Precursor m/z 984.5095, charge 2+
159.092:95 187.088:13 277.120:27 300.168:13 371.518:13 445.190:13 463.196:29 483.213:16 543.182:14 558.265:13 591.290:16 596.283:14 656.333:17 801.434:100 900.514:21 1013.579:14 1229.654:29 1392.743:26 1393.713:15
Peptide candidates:
- EFWLYSELVPLTVEDK | 0.99
Precursor error: +5.9 ppm
Backbone bonds with an ion: 8 of 15
Observed mass: 1967.004 Da
Residues the ladder does not order: E1-F2, S6-E7, P10-L11, T12-K16
Fragment assignments:
801.434: y7
159.092: imm(W)
1229.654: y11
463.196: b3
277.120: b2
1392.743: y12
900.514: y8
591.290: y5
1013.579: y9
445.190: b3-H2O
558.265: b4-H2O
300.168: internal WL

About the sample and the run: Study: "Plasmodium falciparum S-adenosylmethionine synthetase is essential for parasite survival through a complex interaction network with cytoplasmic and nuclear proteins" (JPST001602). Sample details: organism: Plasmodium falciparum; strain: NF54; extract: streptavidin pull-down of biotinylated proteins; method: nanoLC-MS/MS Orbitrap Exploris 480 DDA positive mode. Protease used: trypsin. How were the ions fragmented? By HCD.